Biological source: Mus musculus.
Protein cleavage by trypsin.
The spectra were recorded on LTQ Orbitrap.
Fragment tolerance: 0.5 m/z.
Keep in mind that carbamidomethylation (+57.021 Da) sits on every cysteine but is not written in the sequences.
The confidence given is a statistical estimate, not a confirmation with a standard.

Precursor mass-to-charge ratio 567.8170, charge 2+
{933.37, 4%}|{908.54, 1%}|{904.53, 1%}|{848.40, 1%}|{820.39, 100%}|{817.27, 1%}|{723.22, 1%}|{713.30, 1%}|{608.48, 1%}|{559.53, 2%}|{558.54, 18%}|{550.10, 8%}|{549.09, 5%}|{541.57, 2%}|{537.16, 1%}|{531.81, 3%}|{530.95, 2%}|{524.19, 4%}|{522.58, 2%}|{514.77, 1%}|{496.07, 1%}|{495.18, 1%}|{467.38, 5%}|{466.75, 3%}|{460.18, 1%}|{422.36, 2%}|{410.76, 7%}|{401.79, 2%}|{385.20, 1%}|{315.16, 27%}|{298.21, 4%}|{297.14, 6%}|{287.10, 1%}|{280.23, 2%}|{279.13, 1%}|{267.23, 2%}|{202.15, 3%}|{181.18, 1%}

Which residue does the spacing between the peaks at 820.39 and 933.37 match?
A difference of 112.98 is observed; it matches leucine or isoleucine (L/I), residue mass 113.08.

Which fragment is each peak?
b2 (202.15), b3-H2O (297.14), b3 (315.16), y7++ (410.76), y3 (422.36), y8++ (467.38), prec-H2O++ (558.54), y7 (820.39), y8 (933.37)

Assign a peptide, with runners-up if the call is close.
NSLPDSVQIR(+6.02) (99%)

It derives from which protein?
Eukaryotic translation initiation factor 6 (Eif6, O55135), residues 86 to 95.

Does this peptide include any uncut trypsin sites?
None were missed.

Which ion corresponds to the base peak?
That's y7 at m/z 820.39, in other words the last 7 residues (PDSVQIR), charge 1+.